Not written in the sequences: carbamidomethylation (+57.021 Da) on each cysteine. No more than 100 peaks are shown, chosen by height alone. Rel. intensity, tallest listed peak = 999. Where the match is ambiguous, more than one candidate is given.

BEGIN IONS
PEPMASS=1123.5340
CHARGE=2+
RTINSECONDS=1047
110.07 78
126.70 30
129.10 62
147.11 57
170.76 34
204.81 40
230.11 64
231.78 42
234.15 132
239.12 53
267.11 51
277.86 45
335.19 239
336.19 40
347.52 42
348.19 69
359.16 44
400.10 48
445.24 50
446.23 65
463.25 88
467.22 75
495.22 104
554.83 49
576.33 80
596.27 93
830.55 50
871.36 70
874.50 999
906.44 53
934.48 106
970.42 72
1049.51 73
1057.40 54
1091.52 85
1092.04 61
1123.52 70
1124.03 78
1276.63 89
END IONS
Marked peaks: y1 +K 147.11; y2 +S 234.15; y3 +T 335.19; y4 +Q 463.25; y5 +L 576.33; y8 +TQE 934.48; y9 +D 1049.51; y11 +NI 1276.63; b4 495.22; b5 +T 596.27; b7 +M[+15.9949]Q 871.36; b8 +V 970.42; y1-H2O 129.10; y4-H2O 445.24; y4-NH3 446.23; a4 467.22; TQ internal 230.11; EH internal 267.11; imm H 110.07; y3 iso1 336.19
Leading candidate: VEEHTM[+15.9949]QVNIDTQELQTSK
Match probability: 99%
Calculated monoisotopic mass: 2245.0532 Da
Mass error: +0.1 ppm
Bond coverage: 11 of 18
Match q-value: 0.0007

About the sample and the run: Origin (species): Xenopus laevis. The sample: material: egg extract replicating chromatin; fraction: band 09. The peptides come from proteins digested with trypsin. Acquisition instrument: Orbitrap Fusion Lumos.